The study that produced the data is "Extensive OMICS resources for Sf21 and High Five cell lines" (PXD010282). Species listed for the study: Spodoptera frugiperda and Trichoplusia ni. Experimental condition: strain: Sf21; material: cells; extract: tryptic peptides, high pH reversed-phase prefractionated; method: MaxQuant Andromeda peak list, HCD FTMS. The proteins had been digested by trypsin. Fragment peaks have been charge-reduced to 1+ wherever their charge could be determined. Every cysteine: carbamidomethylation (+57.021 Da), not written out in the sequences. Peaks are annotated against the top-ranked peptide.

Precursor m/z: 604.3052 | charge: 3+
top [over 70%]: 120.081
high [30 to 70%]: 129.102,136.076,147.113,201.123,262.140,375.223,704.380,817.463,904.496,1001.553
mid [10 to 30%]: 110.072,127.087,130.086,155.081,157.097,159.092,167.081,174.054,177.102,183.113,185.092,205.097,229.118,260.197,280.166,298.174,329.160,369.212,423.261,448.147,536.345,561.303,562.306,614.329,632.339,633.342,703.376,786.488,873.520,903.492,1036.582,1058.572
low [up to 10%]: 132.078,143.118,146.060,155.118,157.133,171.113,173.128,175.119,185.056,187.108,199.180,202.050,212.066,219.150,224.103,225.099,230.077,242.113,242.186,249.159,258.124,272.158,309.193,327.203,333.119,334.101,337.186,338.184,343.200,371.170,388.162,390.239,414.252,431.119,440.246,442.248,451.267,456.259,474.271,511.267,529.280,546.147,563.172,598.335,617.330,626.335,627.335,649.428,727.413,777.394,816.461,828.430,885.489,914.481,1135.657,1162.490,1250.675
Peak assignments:
mz,ion
147.11,y(1)+
129.10,y(1)-H2O+
136.08,immonium Y
201.12,a(2)+
130.09,y(1)-NH3+
1036.58,y(8)+
873.52,y(7)+
229.12,b(2)+
260.20,y(2)+
110.07,immonium H
159.09,immonium W
786.49,y(6)+
423.26,y(3)+
536.35,y(4)+
448.15,internal-DNW(+31.99)
649.43,y(5)+
338.18,internal-SHL
451.27,internal-SHLL
1250.68,y(10)+
563.17,internal-DNW(+31.99)D
1135.66,y(9)+
1162.49,b(9)+
617.33,y(10)-NH3++
390.24,internal-LLY
388.16,internal-YSH
242.19,y(2)-H2O+
Best hit: LDNW(+31.99)DVYSHLLYLK
ID confidence: 0.85
Also possible: nothing close
Mods: dioxidation on W4
Calculated monoisotopic mass: 1809.8938 Da
Error: +0.0 ppm
Cleavages seen: 11 of 13
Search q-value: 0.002
Observed mass: 1809.894 Da
Residues the ladder does not order: L1-D2, N3-W4